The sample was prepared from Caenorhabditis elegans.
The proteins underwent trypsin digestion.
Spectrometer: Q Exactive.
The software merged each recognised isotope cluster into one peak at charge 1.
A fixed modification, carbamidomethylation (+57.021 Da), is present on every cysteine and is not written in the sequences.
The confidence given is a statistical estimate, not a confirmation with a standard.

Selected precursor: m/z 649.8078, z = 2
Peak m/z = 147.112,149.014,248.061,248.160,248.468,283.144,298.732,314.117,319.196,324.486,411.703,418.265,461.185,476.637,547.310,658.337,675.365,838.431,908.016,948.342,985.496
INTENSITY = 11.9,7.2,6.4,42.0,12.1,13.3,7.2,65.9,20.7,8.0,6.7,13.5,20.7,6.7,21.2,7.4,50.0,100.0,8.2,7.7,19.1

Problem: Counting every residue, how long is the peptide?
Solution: The peptide is 11 residues long.

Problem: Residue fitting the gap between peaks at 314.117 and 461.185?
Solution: The step is 147.068; phenylalanine (F) has residue mass 147.068 and matches it.

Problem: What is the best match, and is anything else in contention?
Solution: (-17.03)-QAMFYQEVATK (99%)

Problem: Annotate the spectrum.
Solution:
838.431 y7
314.117 b3
675.365 y6
248.160 y2
547.310 y5
319.196 y3
461.185 b4
985.496 y8
418.265 y4
147.112 y1
658.337 y6-NH3

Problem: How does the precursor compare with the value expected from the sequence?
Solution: Theoretical m/z 649.8079; mass error -0.2 ppm.